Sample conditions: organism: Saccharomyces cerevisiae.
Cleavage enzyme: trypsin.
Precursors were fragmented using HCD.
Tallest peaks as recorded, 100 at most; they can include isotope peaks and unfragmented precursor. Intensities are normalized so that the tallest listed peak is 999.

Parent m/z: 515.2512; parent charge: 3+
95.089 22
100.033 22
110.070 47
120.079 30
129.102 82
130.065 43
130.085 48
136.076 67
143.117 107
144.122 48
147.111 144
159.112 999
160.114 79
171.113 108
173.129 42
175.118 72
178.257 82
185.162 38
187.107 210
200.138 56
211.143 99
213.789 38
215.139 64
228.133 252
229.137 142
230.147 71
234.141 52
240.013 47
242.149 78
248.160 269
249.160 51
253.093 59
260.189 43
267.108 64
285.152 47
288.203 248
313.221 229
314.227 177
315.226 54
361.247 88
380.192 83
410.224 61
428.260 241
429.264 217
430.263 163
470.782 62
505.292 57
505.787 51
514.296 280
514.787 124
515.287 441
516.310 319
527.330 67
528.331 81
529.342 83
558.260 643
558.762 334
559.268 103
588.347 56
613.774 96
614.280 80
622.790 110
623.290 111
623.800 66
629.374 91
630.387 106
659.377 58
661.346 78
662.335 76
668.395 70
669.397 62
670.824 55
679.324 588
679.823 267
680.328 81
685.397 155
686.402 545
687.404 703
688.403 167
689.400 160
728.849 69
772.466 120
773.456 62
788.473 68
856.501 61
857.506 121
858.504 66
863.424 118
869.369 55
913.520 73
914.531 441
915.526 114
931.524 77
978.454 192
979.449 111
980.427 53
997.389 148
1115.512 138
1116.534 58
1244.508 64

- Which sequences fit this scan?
  1. SVIEHDSDNWITK - near certain, 99%

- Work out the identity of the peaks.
  110.07	imm(H)
129.10	y1-H2O
130.09	y1-NH3
147.11	y1
159.11	a2
160.11	a2 isotope
187.11	b2
230.15	y2-H2O
248.16	y2
249.16	y2 isotope
361.25	y3
380.19	y6-NH3++
558.26	y9++
558.76	y9++ isotope
559.27	y9++ 2nd isotope
613.77	y10-H2O++
614.28	y10-H2O++ isotope
622.79	y10++
623.29	y10++ isotope
679.32	y11++
679.82	y11++ isotope
680.33	y11++ 2nd isotope
728.85	y12++
863.42	y7
978.45	y8
979.45	y8 isotope
1115.51	y9

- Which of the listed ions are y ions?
  y1, y2, y3, y7, y8, y9, y10, y11 and y12.

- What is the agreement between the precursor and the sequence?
  The theoretical value, m/z 515.2511, yields a relative error of +0.2 ppm.